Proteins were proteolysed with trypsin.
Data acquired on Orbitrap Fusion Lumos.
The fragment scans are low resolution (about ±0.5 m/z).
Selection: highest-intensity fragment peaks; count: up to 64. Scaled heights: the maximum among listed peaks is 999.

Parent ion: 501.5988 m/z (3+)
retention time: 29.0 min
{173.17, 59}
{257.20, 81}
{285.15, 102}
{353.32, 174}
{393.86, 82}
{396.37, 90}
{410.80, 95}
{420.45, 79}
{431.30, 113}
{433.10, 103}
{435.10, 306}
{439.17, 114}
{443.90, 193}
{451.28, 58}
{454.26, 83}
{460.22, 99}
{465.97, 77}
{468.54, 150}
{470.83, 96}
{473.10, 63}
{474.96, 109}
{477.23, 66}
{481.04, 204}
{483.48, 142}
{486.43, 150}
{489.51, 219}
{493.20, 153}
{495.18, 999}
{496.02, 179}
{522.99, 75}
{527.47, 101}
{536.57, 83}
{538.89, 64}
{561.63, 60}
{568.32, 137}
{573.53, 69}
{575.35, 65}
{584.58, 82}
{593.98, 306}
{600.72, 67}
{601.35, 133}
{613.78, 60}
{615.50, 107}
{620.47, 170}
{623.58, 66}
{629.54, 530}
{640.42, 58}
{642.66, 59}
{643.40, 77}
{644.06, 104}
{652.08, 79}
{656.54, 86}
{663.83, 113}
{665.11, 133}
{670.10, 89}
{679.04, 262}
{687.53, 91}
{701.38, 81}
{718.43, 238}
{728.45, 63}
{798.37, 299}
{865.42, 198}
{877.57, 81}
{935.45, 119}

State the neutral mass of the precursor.
In daltons, 1501.775, from (m/z − 1.00728) × 3.

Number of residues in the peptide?
The peptide has 14 residues.

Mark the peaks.
431.30 -> y4; 568.32 -> y5 +H; 353.32 -> y6^2 +H; 410.80 -> y7^2 +D; 877.57 -> y8 +G; 439.17 -> y8^2; 798.37 -> b8; 935.45 -> b9 +H; 468.54 -> b9^2; 593.98 -> b11^2 +HN; 629.54 -> b12^2 +A; 679.04 -> b13^2 +V; 620.47 -> b12-H2O^2

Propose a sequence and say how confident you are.
LRAEGVGDHHNAVK
Certainty: 99%
Other candidates: n/a

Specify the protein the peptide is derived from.
Calpain-11 (CAPN11, A0A6J0SWJ2), residues 16 to 29.